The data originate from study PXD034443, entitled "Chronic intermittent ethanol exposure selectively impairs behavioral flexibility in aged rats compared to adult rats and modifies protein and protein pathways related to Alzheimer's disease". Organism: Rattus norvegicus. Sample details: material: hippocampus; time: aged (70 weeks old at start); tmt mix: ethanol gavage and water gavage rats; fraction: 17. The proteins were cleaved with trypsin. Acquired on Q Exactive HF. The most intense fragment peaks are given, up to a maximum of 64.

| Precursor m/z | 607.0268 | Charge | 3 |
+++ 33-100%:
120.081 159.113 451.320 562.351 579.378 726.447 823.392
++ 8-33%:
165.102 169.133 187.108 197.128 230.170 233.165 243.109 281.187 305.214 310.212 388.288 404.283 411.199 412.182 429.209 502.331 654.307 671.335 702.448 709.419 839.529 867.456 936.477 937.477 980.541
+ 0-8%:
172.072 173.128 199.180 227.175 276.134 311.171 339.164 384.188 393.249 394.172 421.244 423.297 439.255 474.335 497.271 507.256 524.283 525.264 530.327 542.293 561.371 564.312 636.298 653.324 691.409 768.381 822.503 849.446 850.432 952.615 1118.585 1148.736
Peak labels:
ion	m/z
immonium F	120.081
a2	159.113
int PV-28	169.133
int GN	172.072
b2	187.108
int PV	197.128
int IL-28	199.180
int IL	227.175
int GNA	243.109
int FQ	276.134
whole tag	305.214
int PVI	310.212
b5-18	411.199
b5-17	412.182
int PVIL	423.297
b5	429.209
int IEPV	439.255
y1	451.320
b6-18	524.283
b6-17	525.264
b6	542.293
y2-18	561.371
y2-17	562.351
y2	579.378
b7-18	653.324
b7-17	654.307
b7	671.335
y3-17	709.419
y3	726.447
b8	768.381
y4-17	822.503
y4	839.529
b9-18	849.446
b9-17	850.432
b9	867.456
y5	952.615
b10	980.541
y7	1148.736
Match: SVGNAIEPVILFQK(+304.21) (prob. 0.99)
Modified residues: a TMTpro tag on K14
Chemical formula: C78[13C]7H140N18[15N]2O23
Monoisotopic mass: 1818.0576 Da
Precursor mass error: +0.5 ppm
Cleavages seen: 10 of 13
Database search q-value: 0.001
Protein match: Microtubule-associated protein 1B (Map1b, P15205)
Residues: 401-414
Species: Rattus norvegicus
Neutral mass: 1818.059 Da
Order taken from the database: S1-V2, G3-A5